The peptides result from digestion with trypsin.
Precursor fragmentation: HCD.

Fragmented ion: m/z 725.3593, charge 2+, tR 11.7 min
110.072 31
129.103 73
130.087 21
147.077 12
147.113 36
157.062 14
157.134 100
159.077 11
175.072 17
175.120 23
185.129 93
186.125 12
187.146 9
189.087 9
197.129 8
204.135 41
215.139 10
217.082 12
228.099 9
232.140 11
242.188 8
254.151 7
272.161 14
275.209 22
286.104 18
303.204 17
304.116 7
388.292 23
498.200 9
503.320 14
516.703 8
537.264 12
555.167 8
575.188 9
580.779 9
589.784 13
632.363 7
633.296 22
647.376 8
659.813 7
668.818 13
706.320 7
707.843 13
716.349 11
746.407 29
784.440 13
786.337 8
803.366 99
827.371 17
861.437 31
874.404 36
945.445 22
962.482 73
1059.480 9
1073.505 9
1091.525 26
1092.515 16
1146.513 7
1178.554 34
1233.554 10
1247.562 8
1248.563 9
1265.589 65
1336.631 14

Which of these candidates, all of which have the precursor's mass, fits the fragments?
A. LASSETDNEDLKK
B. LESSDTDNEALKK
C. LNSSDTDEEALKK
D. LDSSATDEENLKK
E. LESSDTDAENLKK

A: LASSETDNEDLKK. The matched b and y ions number 17 for A, 5 for B, 5 for C, 5 for D and 5 for E.

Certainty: secure
Peaks accounted for:
ion	m/z
y(1)-H2O+	129.103
y(1)-NH3+	130.087
internal-SS-CO	147.077
y(1)+	147.113
internal-SS-H2O	157.062
a(2)+	157.134
internal-AS	159.077
internal-SS	175.072
b(2)+	185.129
internal-SE-CO	189.087
internal-SE	217.082
internal-LK	242.188
b(3)-H2O+	254.151
b(3)+	272.161
y(2)+	275.209
internal-SSE-H2O	286.104
internal-SSE	304.116
y(3)+	388.292
y(4)+	503.320
y(9)-H2O++	537.264
y(10)-H2O++	580.779
y(10)++	589.784
y(5)+	632.363
y(11)++	633.296
y(12)-H2O++	659.813
y(12)++	668.818
precursor-H2O++	716.349
y(6)+	746.407
y(7)+	861.437
y(8)+	962.482
y(9)-H2O+	1073.505
y(9)+	1091.525
y(10)+	1178.554
y(11)-NH3+	1248.563
y(11)+	1265.589
y(12)+	1336.631
Probable co-eluting peptide: LTSSNAAPSSAGNDR, charge 2, m/z 724.34; its peaks: y(1)+ 175.120, b(2)+ 215.139, y(8)+ 803.366, y(9)+ 874.404, y(10)+ 945.445, y(11)+ 1059.480, y(12)+ 1146.513, y(13)+ 1233.554